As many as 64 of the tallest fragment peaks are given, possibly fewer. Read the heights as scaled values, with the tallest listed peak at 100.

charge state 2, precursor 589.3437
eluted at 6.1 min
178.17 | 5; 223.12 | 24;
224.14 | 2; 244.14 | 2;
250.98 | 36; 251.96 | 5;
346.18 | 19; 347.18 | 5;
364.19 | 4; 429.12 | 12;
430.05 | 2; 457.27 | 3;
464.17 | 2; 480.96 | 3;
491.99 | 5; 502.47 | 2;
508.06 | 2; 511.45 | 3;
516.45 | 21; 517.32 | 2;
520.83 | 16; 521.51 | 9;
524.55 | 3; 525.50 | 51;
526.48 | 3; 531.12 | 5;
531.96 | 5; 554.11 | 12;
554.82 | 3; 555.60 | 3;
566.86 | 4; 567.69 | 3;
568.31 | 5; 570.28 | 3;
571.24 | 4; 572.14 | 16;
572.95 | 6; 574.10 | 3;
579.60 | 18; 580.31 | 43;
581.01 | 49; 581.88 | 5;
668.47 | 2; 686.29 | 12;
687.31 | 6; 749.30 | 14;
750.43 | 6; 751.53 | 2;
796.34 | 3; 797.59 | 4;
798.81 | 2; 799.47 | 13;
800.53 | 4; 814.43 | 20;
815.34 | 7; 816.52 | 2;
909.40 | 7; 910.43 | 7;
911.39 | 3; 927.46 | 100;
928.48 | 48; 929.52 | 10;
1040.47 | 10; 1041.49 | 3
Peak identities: 223.12 -> a2 | 250.98 -> b2 | 346.18 -> b3-H2O | 364.19 -> b3 | 429.12 -> y4 | 430.05 -> y4 13C | 516.45 -> b9²⁺ | 520.83 -> y9²⁺ | 568.31 -> y5-NH3 | 580.31 -> p-H2O²⁺ | 686.29 -> y6 | 687.31 -> y6 13C | 749.30 -> b6 | 750.43 -> b6 13C | 796.34 -> y7-H2O | 814.43 -> y7 | 815.34 -> y7 13C | 909.40 -> y8-H2O | 927.46 -> y8 | 928.48 -> y8 13C | 1040.47 -> y9 | 1041.49 -> y9 13C
Candidate sequences:
- HILQTRPNAK (near certain, 99%)
Formula: C51H88N18O14; Calculated monoisotopic mass: 1176.6727 Da; Explained intensity: 58%; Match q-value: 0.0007

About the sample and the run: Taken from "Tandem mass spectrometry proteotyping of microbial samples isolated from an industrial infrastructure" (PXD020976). Microbial isolates from water of two industrial radionuclide storage pools were cultured and identified by tandem mass spectrometry proteotyping (phylopeptidomics). Each isolate proteome was analysed to determine its taxonomy, with no experimental comparison between conditions. Cleaved with trypsin. Which instrument? LTQ Orbitrap. Expect fragment mass errors of up to 0.5 m/z.